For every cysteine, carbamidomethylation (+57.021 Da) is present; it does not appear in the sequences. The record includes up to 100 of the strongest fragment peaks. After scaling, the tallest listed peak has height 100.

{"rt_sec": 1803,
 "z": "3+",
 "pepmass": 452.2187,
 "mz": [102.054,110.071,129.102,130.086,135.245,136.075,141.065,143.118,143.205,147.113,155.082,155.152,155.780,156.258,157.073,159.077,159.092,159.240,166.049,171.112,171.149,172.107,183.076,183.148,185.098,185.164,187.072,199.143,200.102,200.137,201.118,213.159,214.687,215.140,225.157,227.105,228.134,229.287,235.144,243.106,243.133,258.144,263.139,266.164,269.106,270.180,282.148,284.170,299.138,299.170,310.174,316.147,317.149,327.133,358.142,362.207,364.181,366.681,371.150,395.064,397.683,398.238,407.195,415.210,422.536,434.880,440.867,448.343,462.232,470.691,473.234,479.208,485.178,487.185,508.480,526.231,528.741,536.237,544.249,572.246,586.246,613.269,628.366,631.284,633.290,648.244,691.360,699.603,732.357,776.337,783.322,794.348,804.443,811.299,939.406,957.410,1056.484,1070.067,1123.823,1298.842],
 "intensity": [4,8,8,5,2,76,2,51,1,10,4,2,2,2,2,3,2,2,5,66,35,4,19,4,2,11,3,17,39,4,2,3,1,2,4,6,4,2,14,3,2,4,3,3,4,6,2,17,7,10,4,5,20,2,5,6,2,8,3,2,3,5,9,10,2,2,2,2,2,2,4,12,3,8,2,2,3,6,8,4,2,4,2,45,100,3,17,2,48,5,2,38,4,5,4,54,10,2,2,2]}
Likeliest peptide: AQVVYYSEMHK
How sure: firm, 99%
Formula: C61H91N15O18S | Theoretical neutral mass: 1353.6387 Da | Explained intensity: 51% | Bond coverage: 9 of 10 | Protein match: Bridging integrator 3 (BIN3, Q9NQY0) | Location: 204-214 | Protein's organism: Homo sapiens | Precursor neutral mass: 1353.634 Da
What each peak is: 102.054 = immonium E, 110.071 = immonium H, 129.102 = y1-H2O+, 130.086 = y1-NH3+, 136.075 = immonium Y, 147.113 = y1+, 171.149 = int VV-CO, 172.107 = a2+, 183.076 = b2-NH3+, 199.143 = int VV, 200.102 = b2+, 200.137 = int QV-CO, 228.134 = int QV, 235.144 = int VY-CO, 263.139 = int VY, 269.106 = int MH, 284.170 = y2+, 299.138 = int YY-CO, 299.170 = b3+, 316.147 = y5++, 327.133 = int YY, 362.207 = int VVY, 398.238 = b4+, 415.210 = y3+, 470.691 = y7-NH3++, 479.208 = y7++, 485.178 = int SEMH, 528.741 = y8++, 544.249 = y4+, 613.269 = y5-H2O+, 631.284 = y5+, 776.337 = y6-H2O+, 794.348 = y6+, 939.406 = y7-H2O+, 957.410 = y7+, 1056.484 = y8+
Probably co-isolated: AVVPEMEK (2+, m/z 451.74): 171.112 = b2+, 270.180 = b3+, 407.195 = y3+, 536.237 = y4+, 633.290 = y5+, 732.357 = y6+

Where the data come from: This one is from Homo sapiens. Enzyme used for proteolysis: trypsin. Fragmentation was carried out by HCD.